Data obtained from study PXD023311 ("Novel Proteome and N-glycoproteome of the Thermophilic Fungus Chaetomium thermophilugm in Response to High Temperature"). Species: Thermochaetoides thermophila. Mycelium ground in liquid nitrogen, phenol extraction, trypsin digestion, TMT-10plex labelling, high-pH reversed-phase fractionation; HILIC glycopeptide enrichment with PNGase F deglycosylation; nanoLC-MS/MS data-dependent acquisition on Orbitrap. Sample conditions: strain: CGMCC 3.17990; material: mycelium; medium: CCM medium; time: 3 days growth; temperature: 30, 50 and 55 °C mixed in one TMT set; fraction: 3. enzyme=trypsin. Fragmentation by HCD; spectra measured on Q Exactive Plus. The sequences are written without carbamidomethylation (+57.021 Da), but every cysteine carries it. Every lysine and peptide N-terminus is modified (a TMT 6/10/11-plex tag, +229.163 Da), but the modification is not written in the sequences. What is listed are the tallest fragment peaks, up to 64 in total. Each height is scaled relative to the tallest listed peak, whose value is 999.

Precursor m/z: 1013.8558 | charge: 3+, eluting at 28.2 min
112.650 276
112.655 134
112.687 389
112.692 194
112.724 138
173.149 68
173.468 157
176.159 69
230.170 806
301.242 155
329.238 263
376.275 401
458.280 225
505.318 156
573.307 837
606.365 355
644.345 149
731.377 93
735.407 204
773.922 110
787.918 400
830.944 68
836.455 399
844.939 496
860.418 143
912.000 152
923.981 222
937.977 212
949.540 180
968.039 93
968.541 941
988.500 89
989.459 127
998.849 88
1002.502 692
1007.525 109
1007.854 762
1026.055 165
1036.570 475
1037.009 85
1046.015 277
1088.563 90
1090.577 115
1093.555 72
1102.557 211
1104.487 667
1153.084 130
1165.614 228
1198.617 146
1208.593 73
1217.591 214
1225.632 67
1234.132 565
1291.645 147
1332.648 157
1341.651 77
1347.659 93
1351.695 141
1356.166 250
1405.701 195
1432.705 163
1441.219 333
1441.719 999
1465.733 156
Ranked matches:
1) VEDASEEDLKNWESLTETEK 99%
Modifications: only the fixed ones; Elemental formula: C123[13C]12H214N27[15N]3O48; Calculated monoisotopic mass: 3038.5540 Da; Intensity explained: 74%; Cleavages seen: 19 of 19; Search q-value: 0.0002; Species: Chaetomium thermophilum; Observed mass: 3038.546 Da; Stretches of unproven order: none
Peak labels: y1 376.275, y2 505.318, y3 606.365, y4 735.407, y5 836.455, y6 949.540, y7 1036.570, y8 1165.614, y9 1351.695, y10 1465.733, y11^2+ 912.000, y12^2+ 968.541, y13^2+ 1026.055, y14^2+ 1090.577, y16^2+ 1198.617, y17^2+ 1234.132, y18^2+ 1291.645, y19^2+ 1356.166, b1 329.238, b2 458.280, b3 573.307, b4 644.345, b5 731.377, b6 860.418, b7 989.459, b8 1104.487, b10^2+ 787.918, b11^2+ 844.939, b12^2+ 937.977, b13^2+ 1002.502, b14^2+ 1046.015, b15^2+ 1102.557, b16^2+ 1153.084, b19^2+ 1332.648, y19-17^2+ 1347.659, b14-18^2+ 1037.009, b15-18^2+ 1093.555, b17-18^2+ 1208.593, a1 301.242, parent-18^3+ 1007.854, cleaved tag 230.170